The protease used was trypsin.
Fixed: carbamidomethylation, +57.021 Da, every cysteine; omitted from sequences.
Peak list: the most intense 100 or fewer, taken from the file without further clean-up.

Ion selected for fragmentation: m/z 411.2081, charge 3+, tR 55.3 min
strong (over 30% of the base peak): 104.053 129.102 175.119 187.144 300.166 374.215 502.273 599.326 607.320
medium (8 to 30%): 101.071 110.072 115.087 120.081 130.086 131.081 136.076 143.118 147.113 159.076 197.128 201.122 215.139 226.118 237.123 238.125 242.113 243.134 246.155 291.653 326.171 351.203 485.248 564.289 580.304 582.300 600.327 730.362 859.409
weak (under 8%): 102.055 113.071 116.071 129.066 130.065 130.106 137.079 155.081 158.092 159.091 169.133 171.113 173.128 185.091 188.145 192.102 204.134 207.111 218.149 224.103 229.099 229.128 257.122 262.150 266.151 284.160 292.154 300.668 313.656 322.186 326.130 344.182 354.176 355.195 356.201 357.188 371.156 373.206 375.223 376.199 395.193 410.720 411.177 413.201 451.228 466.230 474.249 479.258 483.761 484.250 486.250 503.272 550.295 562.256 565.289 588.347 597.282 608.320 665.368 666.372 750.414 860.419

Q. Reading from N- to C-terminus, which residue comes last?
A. That is arginine (R).

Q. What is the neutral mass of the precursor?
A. 1230.602 Da, obtained as 3 × (m/z − 1.00728).

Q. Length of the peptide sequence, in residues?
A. A total of 11 residues.

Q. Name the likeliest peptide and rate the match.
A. ASTIEMPQQAR 0.99

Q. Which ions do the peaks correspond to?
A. imm Q 101.071, imm E 102.055, imm M 104.053, a(2) 131.081, y(1)-NH3 158.092, b(2) 159.076, y(1) 175.119, y(2)-NH3 229.128, b(3)-H2O 242.113, y(2) 246.155, y(5)-NH3++ 291.653, y(5)-NH3++ isotope 292.154, y(5)++ 300.166, y(5)++ isotope 300.668, int. TIE-H2O 326.171, int. TIE 344.182, int. PQQ 354.176, b(4)-H2O 355.195, b(4)-H2O isotope 356.201, y(3)-NH3 357.188, b(4) 373.206, y(3) 374.215, y(4)-NH3 485.248, y(4)-NH3 isotope 486.250, y(4) 502.273, y(4) isotope 503.272, y(5)-NH3 582.300, y(5) 599.326, y(5) isotope 600.327, y(6) 730.362, y(7) 859.409, y(7) isotope 860.419